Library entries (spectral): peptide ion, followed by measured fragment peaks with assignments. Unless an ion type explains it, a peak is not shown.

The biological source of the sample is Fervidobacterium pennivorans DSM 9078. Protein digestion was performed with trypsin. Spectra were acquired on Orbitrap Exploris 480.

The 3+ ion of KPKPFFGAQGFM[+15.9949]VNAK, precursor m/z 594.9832
893.421 | 17 (y8-NH3); 873.492 | 32 (b8); 802.466 | 13 (b7); 782.385 | 49 (y7); 725.361 | 10 (y6); 718.388 | 34 (y7-CH4SO); 578.296 | 20 (y5); 514.302 | 11 (y5-CH4SO); 437.253 | 10 (b8^2); 431.261 | 25 (y4)
354.252 | 9 (b3); 332.192 | 23 (y3); 245.129 | 21 (int PF); 226.155 | 35 (b2); 218.151 | 13 (y2); 217.133 | 19 (int PF-CO); 205.097 | 14 (int FG); 177.103 | 10 (int FG-CO); 147.113 | 19 (y1); 130.087 | 10 (y1-NH3)
129.102 | 74 (y1-H2O); 129.066 | 15 (int GA); 120.081 | 100 (imm(F))
How sure: 0.99